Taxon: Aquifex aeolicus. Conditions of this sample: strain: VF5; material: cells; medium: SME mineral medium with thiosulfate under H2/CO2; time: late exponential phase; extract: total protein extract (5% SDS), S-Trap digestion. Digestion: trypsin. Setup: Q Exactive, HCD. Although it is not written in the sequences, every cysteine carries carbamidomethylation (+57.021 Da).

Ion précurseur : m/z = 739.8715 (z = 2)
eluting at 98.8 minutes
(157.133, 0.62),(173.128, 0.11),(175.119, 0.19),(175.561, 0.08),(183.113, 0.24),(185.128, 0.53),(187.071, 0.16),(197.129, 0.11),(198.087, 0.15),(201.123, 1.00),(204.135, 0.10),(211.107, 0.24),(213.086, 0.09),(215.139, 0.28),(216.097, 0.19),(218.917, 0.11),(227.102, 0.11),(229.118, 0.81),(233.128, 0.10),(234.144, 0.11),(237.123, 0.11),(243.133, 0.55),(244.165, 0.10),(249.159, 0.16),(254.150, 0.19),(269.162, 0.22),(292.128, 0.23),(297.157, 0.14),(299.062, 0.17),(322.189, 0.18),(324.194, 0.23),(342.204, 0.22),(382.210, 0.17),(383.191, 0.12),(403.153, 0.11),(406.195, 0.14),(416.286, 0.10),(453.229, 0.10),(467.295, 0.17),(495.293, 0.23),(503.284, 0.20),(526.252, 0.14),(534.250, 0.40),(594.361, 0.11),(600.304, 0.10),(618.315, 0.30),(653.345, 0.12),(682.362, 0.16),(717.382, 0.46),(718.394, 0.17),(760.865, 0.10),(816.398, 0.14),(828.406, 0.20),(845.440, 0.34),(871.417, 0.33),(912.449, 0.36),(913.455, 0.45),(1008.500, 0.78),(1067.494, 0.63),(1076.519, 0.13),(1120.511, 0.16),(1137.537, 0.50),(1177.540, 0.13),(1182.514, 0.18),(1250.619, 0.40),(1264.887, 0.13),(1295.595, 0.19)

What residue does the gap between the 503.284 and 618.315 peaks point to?
Spacing 115.031 -> aspartate (D), residue mass 115.027.

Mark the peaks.
y4 at 503.284 | y5 at 618.315 | y6 at 717.382 | y7 at 845.440 | y8 at 1008.500 | y9 at 1137.537 | y10 at 1250.619 | b2 at 229.118 | b3 at 342.204 | y5-18 at 600.304 | y7-17 at 828.406 | y9-17 at 1120.511 | b2-18 at 211.107 | b3-18 at 324.194 | b4-18 at 453.229 | a2 at 201.123 | int(LEY) at 406.195

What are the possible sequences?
{"EVLEYQVDNLEK": "high"}

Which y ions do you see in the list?
y4, y5, y6, y7, y8, y9 and y10.